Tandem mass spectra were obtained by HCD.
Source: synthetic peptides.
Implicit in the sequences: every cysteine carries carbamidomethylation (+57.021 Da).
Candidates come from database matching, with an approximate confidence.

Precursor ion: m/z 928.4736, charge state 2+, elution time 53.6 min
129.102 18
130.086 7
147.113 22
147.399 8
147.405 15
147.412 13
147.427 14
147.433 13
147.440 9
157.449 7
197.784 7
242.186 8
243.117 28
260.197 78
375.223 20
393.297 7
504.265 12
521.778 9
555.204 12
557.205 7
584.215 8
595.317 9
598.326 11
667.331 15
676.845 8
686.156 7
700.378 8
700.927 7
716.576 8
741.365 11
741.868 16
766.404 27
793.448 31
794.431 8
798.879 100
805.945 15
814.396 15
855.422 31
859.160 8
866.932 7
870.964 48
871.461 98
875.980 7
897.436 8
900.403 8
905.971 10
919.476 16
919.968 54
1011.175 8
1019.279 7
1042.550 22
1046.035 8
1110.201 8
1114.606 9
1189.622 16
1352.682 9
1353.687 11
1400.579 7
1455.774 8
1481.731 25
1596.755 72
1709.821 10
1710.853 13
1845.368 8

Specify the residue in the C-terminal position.
Residue: lysine (K).

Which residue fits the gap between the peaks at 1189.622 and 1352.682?
The residue mass of tyrosine (Y) is 163.063, which matches the gap of 163.060.

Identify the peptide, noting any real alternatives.
DMHRILYLFYEDIK
How sure: 99%

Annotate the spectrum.
m/z 798.879: b12++
m/z 871.461: y13++ isotope
m/z 260.197: y2
m/z 1596.755: b12
m/z 919.968: parent-NH3++
m/z 870.964: y13++
m/z 855.422: b13++
m/z 766.404: b6
m/z 1481.731: b11
m/z 1042.550: b8
m/z 147.113: y1
m/z 375.223: y3
m/z 129.102: y1-H2O
m/z 1189.622: b9
m/z 919.476: parent-H2O++
m/z 741.868: b11++ isotope
m/z 667.331: y5
m/z 814.396: y6
m/z 504.265: y4
m/z 741.365: b11++
m/z 1353.687: b10 isotope
m/z 1709.821: b13
m/z 595.317: b9++
m/z 1352.682: b10
m/z 521.778: b8++
m/z 676.845: b10++
m/z 242.186: y2-H2O
m/z 1455.774: y11-NH3
m/z 130.086: y1-NH3

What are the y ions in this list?
y1, y2, y3, y4, y5, y6 and y13.

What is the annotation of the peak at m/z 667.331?
The peak at m/z 667.331 is y5: the last 5 residues (YEDIK), charge 1+.

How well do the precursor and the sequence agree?
A theoretical m/z of 928.4742 puts the error at -0.6 ppm.